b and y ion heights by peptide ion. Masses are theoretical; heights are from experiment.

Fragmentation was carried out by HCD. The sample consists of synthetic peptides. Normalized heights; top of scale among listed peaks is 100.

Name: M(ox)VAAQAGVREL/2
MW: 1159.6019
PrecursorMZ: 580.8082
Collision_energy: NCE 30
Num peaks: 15
132.102 9 y1+
247.111 51 b2+
318.148 51 b3+
389.185 12 b4+
417.246 13 y3+
515.261 8 b10++
516.314 5 y4+
573.336 30 y5+
588.281 3 b6+
644.373 43 y6+
744.371 3 b8+
772.431 35 y7+
843.468 65 y8+
914.505 100 y9+
1013.574 5 y10+

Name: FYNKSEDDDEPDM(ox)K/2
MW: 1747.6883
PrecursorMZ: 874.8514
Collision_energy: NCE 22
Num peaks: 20
294.148 100 y2+
311.139 15 b2+
506.228 93 y4+
553.277 29 b4+
635.271 63 y5+
640.309 12 b5+
719.786 48 y12++
750.297 26 y6+
801.317 15 y13++
801.799 15 b13++
865.324 47 y7+
884.378 37 b7+
980.351 18 y8+
999.405 16 b8+
1109.394 20 y9+
1114.432 67 b9+
1196.426 70 y10+
1243.475 57 b10+
1324.521 14 y11+
1455.555 84 b12+

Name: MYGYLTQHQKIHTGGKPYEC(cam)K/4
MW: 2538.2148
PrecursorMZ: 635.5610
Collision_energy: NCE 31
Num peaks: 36
147.113 10 y1+
295.111 20 b2+
307.143 34 y2+
348.655 5 y5++
352.133 14 b3+
436.186 4 y3+
473.247 4 y12+++
515.196 3 b4+
520.247 8 y9++
561.619 4 y14+++
588.777 13 y10++
615.314 1 b16+++
637.988 15 y16+++
675.683 22 y17+++
696.302 33 y5+
709.366 6 y12++
730.037 13 y18+++
749.044 100 y19+++
773.396 10 y13++
801.398 3 b13++
803.399 53 y20+++
824.397 6 y6+
829.909 1 b14++
841.925 23 y14++
881.419 5 y7+
905.954 9 y15++
922.467 1 b16++
938.440 16 y8+
956.478 29 y16++
970.994 1 b17++
1013.020 8 y17++
1039.488 20 y9+
1122.504 1 b9+
1176.547 6 y10+
1289.631 3 y11+
1417.726 3 y12+